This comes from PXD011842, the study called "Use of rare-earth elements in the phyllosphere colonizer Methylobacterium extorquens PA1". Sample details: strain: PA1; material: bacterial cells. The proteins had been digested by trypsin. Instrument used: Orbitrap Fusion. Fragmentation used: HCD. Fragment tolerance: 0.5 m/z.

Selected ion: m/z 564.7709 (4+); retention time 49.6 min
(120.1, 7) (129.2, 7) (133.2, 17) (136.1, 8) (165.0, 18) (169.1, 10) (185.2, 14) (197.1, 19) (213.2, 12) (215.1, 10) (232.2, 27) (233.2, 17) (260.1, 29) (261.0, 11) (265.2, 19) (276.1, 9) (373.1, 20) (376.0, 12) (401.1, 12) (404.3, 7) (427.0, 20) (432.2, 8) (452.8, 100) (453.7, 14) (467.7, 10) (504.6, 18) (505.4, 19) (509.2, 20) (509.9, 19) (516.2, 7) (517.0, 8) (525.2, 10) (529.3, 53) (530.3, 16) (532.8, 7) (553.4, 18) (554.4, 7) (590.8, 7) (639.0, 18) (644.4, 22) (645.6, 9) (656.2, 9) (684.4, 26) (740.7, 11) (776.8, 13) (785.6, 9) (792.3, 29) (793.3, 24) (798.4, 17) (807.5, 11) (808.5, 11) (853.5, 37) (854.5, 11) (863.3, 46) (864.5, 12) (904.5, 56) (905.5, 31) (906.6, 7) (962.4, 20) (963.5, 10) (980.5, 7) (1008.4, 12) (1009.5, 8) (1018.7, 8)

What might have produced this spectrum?
EIEDHGEAVC(+57.02)VLPYDPERK (0.99)

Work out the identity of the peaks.
* 129.2 = y1-H2O
* 136.1 = immonium Y
* 215.1 = a2
* 265.2 = y4^2
* 373.1 = y9^3
* 404.3 = y6^2
* 432.2 = y3
* 452.8 = y7^2
* 529.3 = y4
* 530.3 = y4 iso1
* 590.8 = y15^3
* 639.0 = y10^2
* 644.4 = y5
* 792.3 = b7-H2O
* 807.5 = y6
* 863.3 = b8-H2O
* 904.5 = y7
* 905.5 = y7 iso1
* 962.4 = b9-H2O
* 963.5 = b9-H2O iso1
* 980.5 = b9